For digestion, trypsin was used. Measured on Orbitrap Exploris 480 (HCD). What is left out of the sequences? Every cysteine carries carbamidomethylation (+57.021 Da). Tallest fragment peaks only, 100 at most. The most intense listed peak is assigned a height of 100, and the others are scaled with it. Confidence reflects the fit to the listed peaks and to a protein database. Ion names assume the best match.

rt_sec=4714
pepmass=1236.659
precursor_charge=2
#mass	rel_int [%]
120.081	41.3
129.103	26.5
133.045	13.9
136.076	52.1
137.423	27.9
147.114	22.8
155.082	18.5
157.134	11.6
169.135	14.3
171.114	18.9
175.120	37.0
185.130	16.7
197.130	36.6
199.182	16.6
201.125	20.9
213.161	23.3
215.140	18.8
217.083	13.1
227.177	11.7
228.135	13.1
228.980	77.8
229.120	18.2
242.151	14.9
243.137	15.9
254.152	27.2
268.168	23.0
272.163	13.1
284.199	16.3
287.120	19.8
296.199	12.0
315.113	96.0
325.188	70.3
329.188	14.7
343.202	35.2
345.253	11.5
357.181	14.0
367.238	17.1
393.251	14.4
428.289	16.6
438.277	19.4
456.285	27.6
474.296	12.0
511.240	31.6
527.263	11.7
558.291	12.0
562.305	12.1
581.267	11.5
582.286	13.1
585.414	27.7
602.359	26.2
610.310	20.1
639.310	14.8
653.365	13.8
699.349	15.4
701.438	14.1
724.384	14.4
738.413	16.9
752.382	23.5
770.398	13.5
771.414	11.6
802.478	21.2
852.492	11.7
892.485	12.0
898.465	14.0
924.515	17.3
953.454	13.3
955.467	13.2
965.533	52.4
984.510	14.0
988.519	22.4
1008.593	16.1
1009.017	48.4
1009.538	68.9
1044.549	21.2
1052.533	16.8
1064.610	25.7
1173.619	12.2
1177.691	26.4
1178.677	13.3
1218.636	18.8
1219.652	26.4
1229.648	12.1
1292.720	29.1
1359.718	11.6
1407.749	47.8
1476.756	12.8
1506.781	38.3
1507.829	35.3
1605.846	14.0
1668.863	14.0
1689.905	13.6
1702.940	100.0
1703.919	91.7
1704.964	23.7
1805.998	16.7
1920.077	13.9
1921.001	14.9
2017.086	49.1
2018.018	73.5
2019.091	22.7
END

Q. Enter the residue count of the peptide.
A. It has 23 residues.

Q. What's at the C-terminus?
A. Lysine [K].

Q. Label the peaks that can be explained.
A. 147.114 [y1 +K] | 345.253 [y3 +VV] | 474.296 [y4 +E] | 602.359 [y5 +Q] | 802.478 [y7 +TV] | 965.533 [y8 +Y] | 1064.610 [y9 +V] | 1177.691 [y10 +L] | 1292.720 [y11 +D] | 1407.749 [y12 +D] | 1702.940 [y15 +PVV] | 1009.017 [y18++ +PGC] | 1044.549 [y19++ +A] | 171.114 [b2 +LG] | 284.199 [b3 +L] | 456.285 [b5 +TA] | 770.398 [b8 +PGC] | 129.103 [y1-H2O] | 367.238 [b4-H2O] | 438.277 [b5-H2O] | 752.382 [b8-H2O] | 428.289 [a5] | 254.152 [internal GLT-H2O] | 272.163 [internal GLT] | 296.199 [internal PVV] | 315.113 [internal PGC] | 343.202 [internal GLTA] | 357.181 [internal VQE] | 511.240 [internal PGCPV] | 610.310 [internal PGCPVV] | 133.045 [imm(C(cam))] | 136.076 [imm(Y)]

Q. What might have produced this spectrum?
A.
1. LGLTAPGCPVVDDLVYTVQEVVK (confidence 99%)

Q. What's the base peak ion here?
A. At m/z 1702.940 the ion is y15, which denotes the last 15 residues (PVVDDLVYTVQEVVK), charge 1+.